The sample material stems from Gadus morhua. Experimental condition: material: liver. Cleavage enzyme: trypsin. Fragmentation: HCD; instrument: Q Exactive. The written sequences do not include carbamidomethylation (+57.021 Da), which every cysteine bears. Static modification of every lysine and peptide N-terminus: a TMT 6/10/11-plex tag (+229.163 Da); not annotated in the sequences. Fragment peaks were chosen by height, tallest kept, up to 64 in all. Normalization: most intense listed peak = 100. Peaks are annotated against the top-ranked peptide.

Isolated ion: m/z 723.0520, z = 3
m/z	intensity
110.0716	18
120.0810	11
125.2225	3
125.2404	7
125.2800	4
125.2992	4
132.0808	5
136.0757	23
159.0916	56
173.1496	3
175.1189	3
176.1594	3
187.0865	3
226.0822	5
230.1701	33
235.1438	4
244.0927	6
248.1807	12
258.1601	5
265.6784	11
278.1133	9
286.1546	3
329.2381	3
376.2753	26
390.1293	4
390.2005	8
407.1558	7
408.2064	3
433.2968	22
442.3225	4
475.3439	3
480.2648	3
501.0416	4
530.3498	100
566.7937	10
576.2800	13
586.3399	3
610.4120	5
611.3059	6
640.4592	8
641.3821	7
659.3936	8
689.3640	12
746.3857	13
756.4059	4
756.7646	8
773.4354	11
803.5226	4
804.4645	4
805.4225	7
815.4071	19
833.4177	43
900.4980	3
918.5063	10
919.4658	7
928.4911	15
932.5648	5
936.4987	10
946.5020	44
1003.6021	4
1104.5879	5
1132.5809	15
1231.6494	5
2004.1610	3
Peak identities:
530.35	y(3)
159.09	immonium W
946.50	b(6)
833.42	b(5)
230.17	whole tag
376.28	y(1)
136.08	immonium Y
433.30	y(2)
815.41	b(5)-H2O
1132.58	b(7)
928.49	b(6)-H2O
576.28	b(2)
746.39	b(4)
689.36	b(3)
773.44	y(5)
265.68	y(3)²⁺
936.50	y(6)
918.51	a(6)
278.11	int YN
659.39	y(4)
390.20	b(1)
805.42	a(5)
919.47	y(6)-NH3
407.16	int YNE
641.38	y(4)-H2O
244.09	int NE
1231.65	b(8)
258.16	int WV-CO
226.08	int NE-H2O
1104.59	a(7)
756.41	y(5)-NH3
286.15	int WV
Interpretation: CWLGSIWVYNEPGK
Estimated confidence: near certain
Competing matches: none
Modifications: only the fixed ones
Calculated monoisotopic mass: 2166.1338 Da
Precursor error: +0.2 ppm
Intensity explained: 77%
Bonds covered: 13 of 13
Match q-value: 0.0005
Source protein: Methylosome protein WDR77 (wdr77, A0A8C5BUL9)
Residues: 94-107
Taxon: Gadus morhua
Stretches of unproven order: none